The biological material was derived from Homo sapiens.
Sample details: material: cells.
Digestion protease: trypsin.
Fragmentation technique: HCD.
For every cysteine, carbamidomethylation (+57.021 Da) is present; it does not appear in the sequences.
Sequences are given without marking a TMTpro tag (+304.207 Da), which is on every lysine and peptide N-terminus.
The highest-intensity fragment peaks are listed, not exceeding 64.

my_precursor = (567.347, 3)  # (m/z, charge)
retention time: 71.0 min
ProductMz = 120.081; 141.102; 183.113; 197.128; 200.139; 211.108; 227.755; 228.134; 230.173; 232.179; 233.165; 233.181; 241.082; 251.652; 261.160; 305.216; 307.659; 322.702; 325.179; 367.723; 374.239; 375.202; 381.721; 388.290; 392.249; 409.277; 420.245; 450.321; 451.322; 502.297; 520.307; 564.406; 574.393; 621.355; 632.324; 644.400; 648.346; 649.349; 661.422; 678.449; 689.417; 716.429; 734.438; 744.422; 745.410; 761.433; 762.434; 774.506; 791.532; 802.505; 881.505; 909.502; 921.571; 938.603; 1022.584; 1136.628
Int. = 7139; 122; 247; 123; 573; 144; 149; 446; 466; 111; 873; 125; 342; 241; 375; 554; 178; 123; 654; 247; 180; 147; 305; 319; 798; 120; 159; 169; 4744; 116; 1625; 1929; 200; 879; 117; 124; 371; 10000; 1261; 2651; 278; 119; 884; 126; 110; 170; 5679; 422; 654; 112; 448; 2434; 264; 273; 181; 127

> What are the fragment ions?
451.32 -> y1 +K, 564.41 -> y2 +L, 678.45 -> y3 +N, 791.53 -> y4 +L, 938.60 -> y5 +F, 392.25 -> b1 +S, 520.31 -> b2 +Q, 649.35 -> b3 +E, 762.43 -> b4 +I, 909.50 -> b5 +F, 1022.58 -> b6 +L, 1136.63 -> b7 +N, 661.42 -> y3-NH3, 774.51 -> y4-NH3, 921.57 -> y5-NH3, 502.30 -> b2-H2O, 632.32 -> b3-NH3, 744.42 -> b4-H2O, 745.41 -> b4-NH3, 621.36 -> a3, 734.44 -> a4, 881.51 -> a5, 200.14 -> int(LN-CO), 228.13 -> int(LN), 233.17 -> int(IF-CO), 261.16 -> int(IF), 375.20 -> int(FLN), 120.08 -> imm(F), 305.22 -> intact tag

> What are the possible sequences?
SQEIFLNLK (99%)

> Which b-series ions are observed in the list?
b1, b2, b3, b4, b5, b6 and b7.

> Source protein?
Kinetochore protein Nuf2 (NUF2, Q9BZD4), residues 419 to 427.